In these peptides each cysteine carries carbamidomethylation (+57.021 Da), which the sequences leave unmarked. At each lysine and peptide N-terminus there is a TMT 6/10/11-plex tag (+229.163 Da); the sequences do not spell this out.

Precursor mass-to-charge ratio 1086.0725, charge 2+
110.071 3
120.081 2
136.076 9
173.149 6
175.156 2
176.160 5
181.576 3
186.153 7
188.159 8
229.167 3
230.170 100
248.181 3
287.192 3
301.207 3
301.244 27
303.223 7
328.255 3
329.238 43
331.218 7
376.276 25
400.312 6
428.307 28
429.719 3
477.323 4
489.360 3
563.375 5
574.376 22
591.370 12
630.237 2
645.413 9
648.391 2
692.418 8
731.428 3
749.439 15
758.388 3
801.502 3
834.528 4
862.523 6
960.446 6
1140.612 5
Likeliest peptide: TPSQDSDYINANFIK
Certainty: 90%
Lower-ranked matches: -
Calculated monoisotopic mass: 2170.1312 Da; Precursor mass error: -0.3 ppm; Intensity explained: 39%; Cleavages seen: 5 of 14; Protein match: Tyrosine-protein phosphatase non-receptor type 12 (Ptpn12, P35831); Residues: 81-95; Species: Mus musculus; Order taken from the database: P2-D5, S6-D7, Y8-F13
Assignments: 120.081 -> immonium F | 136.076 -> immonium Y | 230.170 -> whole tag | 303.223 -> a1 | 331.218 -> b1 | 376.276 -> y1 | 489.360 -> y2 | 758.388 -> b5 | 960.446 -> b7

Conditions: The sample originates from Mus musculus. Sample conditions: strain: C57BL/6J background; material: hippocampus; time: postnatal day 20; extract: total proteome (phospho-enrichment flow-through), high-pH reversed-phase fraction; tmt mix: 5 control and 5 Ndr1/2 double knockout hippocampi; fraction: high-pH fraction 4. The digesting enzyme was trypsin. Instrument: Orbitrap Eclipse, HCD.